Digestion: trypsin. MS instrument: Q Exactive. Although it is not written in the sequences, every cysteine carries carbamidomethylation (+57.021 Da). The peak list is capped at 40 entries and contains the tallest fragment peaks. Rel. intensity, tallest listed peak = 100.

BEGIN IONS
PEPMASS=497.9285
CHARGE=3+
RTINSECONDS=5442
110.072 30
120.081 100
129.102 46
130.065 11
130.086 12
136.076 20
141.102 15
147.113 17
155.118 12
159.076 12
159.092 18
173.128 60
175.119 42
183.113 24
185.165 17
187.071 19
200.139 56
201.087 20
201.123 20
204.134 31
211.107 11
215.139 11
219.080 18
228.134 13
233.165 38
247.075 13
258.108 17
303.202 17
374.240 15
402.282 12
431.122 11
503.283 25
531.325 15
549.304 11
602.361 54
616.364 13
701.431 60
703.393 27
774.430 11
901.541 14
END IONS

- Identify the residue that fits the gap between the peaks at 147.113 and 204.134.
  The separation is 57.021, consistent with glycine (G) at residue mass 57.021.

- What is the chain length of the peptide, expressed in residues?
  The peptide is 15 residues long.

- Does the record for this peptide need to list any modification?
  No reportable modification.

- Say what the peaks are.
  120.081 -> imm. F; 129.102 -> y1-H2O; 130.086 -> y1-NH3; 147.113 -> y1; 204.134 -> y2; 228.134 -> internal AVG; 233.165 -> a2; 258.108 -> internal GEA; 303.202 -> y3; 374.240 -> y4; 503.283 -> y5; 616.364 -> y6; 703.393 -> y7; 774.430 -> y8

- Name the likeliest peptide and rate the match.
  FIGEAEAASIEAVGK
Confidence in the match: 99%
Alternatives: -